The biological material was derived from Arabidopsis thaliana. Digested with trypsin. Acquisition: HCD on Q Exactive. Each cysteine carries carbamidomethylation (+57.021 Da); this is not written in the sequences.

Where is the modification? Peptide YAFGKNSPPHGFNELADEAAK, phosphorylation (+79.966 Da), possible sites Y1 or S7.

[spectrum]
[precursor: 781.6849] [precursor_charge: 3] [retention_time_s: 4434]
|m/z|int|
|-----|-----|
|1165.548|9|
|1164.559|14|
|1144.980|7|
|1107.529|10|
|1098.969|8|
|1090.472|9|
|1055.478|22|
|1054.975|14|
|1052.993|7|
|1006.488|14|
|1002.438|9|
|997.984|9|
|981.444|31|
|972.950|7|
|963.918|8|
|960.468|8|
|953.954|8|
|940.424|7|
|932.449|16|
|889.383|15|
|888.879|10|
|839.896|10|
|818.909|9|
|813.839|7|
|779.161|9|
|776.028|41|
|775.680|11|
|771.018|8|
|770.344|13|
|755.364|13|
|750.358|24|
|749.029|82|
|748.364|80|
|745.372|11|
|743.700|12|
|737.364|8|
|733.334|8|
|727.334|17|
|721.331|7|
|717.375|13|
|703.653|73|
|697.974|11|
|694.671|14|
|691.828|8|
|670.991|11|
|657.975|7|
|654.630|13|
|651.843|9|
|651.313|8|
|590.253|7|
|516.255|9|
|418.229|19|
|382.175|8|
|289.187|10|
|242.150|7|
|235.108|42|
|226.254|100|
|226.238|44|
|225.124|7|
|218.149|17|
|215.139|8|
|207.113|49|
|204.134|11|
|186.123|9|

The peptide is YAFGKNS[Phospho]PPHGFNELADEAAK, with the modification on S7. The signal assigned to b2 at 235.108, y18^2 at 981.444 and y19^2 at 1054.975 is compatible with S7 and not with Y1.

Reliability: 0.99
Fragment matches: 218.15: y2 | 289.19: y3 | 418.23: y4 | 717.38: y7 | 960.47: y9 | 1107.53: y10 | 1164.56: y11 | 651.31: y12^2 | 748.36: y14^2 | 888.88: y16^2 | 981.44: y18^2 | 654.63: y18^3 | 1054.98: y19^2 | 703.65: y19^3 | 727.33: y20^3 | 235.11: b2 | 382.18: b3 | 590.25: b10^2 | 813.84: b14^2 | 1098.97: b20^2 | 839.90: y16-H3PO4^2 | 932.45: y18-H3PO4^2 | 750.36: b7-H3PO4 | 1090.47: b20-NH3^2 | 207.11: a2 | 749.03: parent-H3PO4^3 | 775.68: parent-H2O^3 | 186.12: int. GK | 889.38: y16^2 M+1 | 1055.48: y19^2 M+1